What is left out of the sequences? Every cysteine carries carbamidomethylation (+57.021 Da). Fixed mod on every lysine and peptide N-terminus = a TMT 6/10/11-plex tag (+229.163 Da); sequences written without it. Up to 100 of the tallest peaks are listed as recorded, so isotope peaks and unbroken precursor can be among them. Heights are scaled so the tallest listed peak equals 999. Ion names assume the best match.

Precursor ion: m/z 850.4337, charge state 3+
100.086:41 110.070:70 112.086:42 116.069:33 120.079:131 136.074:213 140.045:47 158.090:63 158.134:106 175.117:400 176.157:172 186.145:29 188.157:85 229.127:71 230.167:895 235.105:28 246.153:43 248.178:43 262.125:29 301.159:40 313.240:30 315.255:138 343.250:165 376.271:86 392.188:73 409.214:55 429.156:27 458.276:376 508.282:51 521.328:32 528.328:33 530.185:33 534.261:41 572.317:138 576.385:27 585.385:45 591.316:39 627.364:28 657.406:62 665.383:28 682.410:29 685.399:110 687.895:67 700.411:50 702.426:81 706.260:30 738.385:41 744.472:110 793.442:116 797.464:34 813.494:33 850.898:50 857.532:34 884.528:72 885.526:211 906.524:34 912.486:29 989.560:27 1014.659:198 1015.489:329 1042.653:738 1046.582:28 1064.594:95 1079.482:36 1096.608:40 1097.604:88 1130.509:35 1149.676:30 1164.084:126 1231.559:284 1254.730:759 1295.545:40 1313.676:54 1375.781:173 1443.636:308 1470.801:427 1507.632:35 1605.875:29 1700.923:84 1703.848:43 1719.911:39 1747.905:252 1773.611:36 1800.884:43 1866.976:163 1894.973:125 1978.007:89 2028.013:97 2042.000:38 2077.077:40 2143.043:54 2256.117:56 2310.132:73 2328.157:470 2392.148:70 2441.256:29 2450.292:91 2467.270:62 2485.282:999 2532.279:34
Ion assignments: y1 +R (175.117), y2 +A (246.153), y3 +Y (409.214), y4 +V (508.282), y8 (1079.482), y10 +TD (1295.545), y12 +PD (1507.632), b1 +I (343.250), b2 +D (458.276), b3 +N (572.317), b4 +L (685.399), b5 +K (1042.653), b7 +PD (1254.730), b9 +TD (1470.801), b11 +YN (1747.905), b12 +F (1894.973), b13 +M[Oxidation] (2042.000), y1-NH3 (158.090), y2-NH3 (229.127), y3-NH3 (392.188), y5-CH4SO (591.316), y6-CH4SO (738.385), y8-CH4SO (1015.489), y9-CH4SO (1130.509), y10-CH4SO (1231.559), y12-CH4SO (1443.636), y13-CH4SO (1800.884), y15-CH4SO (2028.013), y16-CH4SO (2143.043), b13-CH4SO (1978.007), b14-CH4SO (2077.077), a1 (315.255), a4 (657.406), a5 (1014.659), a11 (1719.911), a12 (1866.976), int(PDTD) (429.156), int(NLK) (585.385), int(DNLK) (700.411), int(PDTDYN) (706.260), R-NH3 immonium (112.086), F immonium (120.079), Y immonium (136.074), intact tag (230.167)
Possible sequences:
1. IDNLKPDTDYNFM[Oxidation]VYAR [0.99]
PTMs: oxidation on M13; Precursor mass error: -9.6 ppm; Intensity explained: 61%; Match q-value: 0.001; Source protein: Neogenin/DCC (A0A0A7LUI7); Residues: 519-535; Species: Nematostella vectensis; Neutral mass: 2548.279 Da; Order not shown by the fragments: P6-D7, T8-D9, Y10-N11

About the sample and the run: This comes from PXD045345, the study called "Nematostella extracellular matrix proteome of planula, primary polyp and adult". Sampled organism(s): Nematostella vectensis. Experimental condition: material: decellularized mesoglea (extracellular matrix). Peptides were produced with trypsin as the protease. Instrument for these spectra: Q Exactive.